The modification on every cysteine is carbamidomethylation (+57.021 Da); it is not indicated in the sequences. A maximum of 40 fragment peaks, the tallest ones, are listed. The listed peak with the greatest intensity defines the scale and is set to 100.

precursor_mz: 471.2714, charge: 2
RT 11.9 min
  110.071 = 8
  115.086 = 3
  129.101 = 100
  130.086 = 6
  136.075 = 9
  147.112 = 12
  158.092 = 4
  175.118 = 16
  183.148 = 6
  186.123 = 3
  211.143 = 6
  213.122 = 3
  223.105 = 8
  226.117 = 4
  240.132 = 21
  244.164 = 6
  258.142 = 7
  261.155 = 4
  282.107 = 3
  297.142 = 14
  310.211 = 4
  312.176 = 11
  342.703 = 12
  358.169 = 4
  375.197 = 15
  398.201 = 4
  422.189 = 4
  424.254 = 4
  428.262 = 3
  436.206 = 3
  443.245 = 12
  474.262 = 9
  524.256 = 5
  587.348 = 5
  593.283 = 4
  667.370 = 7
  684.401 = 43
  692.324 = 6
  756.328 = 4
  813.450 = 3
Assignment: KEPLVNNK, 99%
Mods: none
Chemical formula: C41H72N12O13
Intensity explained: 63%
Cleavages seen: 7 of 7
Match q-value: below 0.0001
Ion assignments: 147.11 = y(1); 261.16 = y(2); 375.20 = y(3); 474.26 = y(4); 587.35 = y(5); 684.40 = y(6); 342.70 = y(6)^2; 813.45 = y(7); 258.14 = b(2); 129.10 = y(1)-H2O; 130.09 = y(1)-NH3; 358.17 = y(3)-NH3; 667.37 = y(6)-NH3; 240.13 = b(2)-H2O; 310.21 = internal-PLV; 424.25 = internal-PLVN

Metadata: Protein cleavage by trypsin. The instrument in this experiment was Orbitrap Exploris 480; ions were fragmented by HCD.